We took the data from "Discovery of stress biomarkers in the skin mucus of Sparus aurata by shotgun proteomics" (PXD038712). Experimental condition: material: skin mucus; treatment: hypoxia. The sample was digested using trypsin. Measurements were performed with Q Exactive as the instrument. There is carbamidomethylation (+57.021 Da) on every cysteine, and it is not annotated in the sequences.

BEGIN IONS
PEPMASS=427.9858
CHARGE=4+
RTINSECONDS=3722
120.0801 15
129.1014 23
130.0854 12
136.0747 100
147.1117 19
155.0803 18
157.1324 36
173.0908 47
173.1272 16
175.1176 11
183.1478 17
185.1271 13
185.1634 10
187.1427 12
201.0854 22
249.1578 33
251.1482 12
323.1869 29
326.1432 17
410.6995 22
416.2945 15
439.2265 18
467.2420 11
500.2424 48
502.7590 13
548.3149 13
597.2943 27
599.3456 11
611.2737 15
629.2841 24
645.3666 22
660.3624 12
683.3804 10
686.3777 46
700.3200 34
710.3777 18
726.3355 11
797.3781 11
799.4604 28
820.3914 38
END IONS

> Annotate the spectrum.
129.1014 [y1-H2O], 130.0854 [y1-NH3], 147.1117 [y1], 173.0908 [a2], 201.0854 [b2], 326.1432 [internal-STH], 439.2265 [internal-ISTH], 500.2424 [internal-LRDD], 599.3456 [y5], 686.3777 [y6], 700.3200 [b6], 797.3781 [b7], 799.4604 [y7]

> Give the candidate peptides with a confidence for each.
AELRDDPIISTHLTK
Assignment confidence: very high, 99%